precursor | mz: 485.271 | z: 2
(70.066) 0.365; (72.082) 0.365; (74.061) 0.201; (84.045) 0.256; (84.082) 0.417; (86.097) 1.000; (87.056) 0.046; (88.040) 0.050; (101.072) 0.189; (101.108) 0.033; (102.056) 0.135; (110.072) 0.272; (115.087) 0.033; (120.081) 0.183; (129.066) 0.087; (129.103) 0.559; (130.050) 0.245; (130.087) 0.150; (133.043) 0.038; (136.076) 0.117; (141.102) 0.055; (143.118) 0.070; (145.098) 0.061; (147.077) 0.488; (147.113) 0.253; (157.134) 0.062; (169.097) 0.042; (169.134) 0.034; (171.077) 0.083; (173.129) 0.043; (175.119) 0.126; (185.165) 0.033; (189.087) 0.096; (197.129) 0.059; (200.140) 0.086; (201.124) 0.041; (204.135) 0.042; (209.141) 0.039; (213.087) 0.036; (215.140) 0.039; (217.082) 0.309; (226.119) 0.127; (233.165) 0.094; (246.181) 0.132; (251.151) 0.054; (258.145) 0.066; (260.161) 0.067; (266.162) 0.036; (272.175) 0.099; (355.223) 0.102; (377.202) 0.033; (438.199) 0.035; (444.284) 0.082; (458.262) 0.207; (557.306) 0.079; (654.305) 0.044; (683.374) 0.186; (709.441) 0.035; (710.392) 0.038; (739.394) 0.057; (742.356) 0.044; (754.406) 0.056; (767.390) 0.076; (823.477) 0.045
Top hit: unknown
Observed mass: 968.527 Da

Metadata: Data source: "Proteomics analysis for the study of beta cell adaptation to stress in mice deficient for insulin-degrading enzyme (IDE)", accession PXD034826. Sample from Mus musculus. Experimental condition: strain: NOD; material: pancreatic islets. Digestion enzyme: trypsin. Data acquired on timsTOF. Peaks come from MaxQuant's processed lists, in which most multiply charged fragments are given as 1+.